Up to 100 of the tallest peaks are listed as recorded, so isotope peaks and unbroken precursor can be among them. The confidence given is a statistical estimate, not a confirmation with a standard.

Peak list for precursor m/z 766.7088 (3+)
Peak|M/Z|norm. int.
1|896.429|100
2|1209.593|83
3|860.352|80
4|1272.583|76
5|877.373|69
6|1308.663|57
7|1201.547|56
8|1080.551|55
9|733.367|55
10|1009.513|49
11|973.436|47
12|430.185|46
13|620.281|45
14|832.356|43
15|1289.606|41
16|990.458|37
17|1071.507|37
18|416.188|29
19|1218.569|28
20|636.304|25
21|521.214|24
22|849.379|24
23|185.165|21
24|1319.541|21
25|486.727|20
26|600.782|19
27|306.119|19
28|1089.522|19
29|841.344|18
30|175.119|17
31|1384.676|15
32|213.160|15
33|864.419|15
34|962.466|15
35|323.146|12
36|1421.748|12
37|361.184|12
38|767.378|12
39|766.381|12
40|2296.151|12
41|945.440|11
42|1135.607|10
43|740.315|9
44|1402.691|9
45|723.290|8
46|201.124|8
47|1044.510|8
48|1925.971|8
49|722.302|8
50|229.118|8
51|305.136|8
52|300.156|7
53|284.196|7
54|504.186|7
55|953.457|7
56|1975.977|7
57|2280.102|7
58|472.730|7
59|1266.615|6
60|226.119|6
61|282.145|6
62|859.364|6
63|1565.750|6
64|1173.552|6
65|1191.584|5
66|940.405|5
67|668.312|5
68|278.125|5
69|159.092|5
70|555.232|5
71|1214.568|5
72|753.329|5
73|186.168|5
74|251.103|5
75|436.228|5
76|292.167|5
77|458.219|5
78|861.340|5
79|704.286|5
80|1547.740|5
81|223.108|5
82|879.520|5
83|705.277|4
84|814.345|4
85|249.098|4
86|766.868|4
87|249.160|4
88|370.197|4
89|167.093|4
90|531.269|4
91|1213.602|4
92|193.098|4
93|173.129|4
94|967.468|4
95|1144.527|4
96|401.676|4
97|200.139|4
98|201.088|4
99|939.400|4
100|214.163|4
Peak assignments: 175.119 (y1 +R), 361.184 (y3 +GE), 521.214 (y4 +C(cam)), 620.281 (y5 +V), 733.367 (y6 +L), 896.429 (y7 +Y), 1009.513 (y8 +L), 1080.551 (y9 +A), 1209.593 (y10 +E), 1308.663 (y11 +V), 1421.748 (y12 +L), 1975.977 (y17), 323.146 (b2 +QH(cam)), 436.228 (b3 +L), 740.315 (b6 +C(cam)GS), 877.373 (b7 +H), 990.458 (b8 +L), 1089.522 (b9 +V), 1218.569 (b10 +E), 1289.606 (b11 +A), 1402.691 (b12 +L), 1565.750 (b13 +Y), 504.186 (y4-NH3), 1191.584 (y10-H2O), 305.136 (b2-H2O), 306.119 (b2-NH3), 722.302 (b6-H2O), 723.290 (b6-NH3), 859.364 (b7-H2O), 860.352 (b7-NH3), 430.185 (b7-H2O 2+), 973.436 (b8-NH3), 486.727 (b8-H2O 2+), 1071.507 (b9-H2O), 1201.547 (b10-NH3), 600.782 (b10-H2O 2+), 1272.583 (b11-NH3), 636.304 (b11-H2O 2+), 1384.676 (b12-H2O), 1547.740 (b13-H2O), 849.379 (a7), 962.466 (a8), 185.165 (internal LV-CO), 201.088 (internal EA), 201.124 (internal VE-CO), 213.160 (internal LV), 229.118 (internal VE), 282.145 (internal VEA-H2O), 300.156 (internal VEA), 186.168 (internal LV-CO M+1), 214.163 (internal LV M+1)
Top hit: QH(cam)LC(cam)GSHLVEALYLVC(cam)GER
ID confidence: 40%
Close rivals: (cam)-QHLC(cam)GSHLVEALYLVC(cam)GER 30%
The peaks do not settle the modification site.
Precursor neutral mass: 2297.105 Da

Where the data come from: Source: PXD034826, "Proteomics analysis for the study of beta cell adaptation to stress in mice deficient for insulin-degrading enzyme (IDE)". Sample source (organism): Mus musculus. Conditions of this sample: strain: NOD; material: pancreatic islets. Digestion protease: trypsin. Mass spectrometer: timsTOF. Charge deconvolution was applied to those fragments whose charge was readable.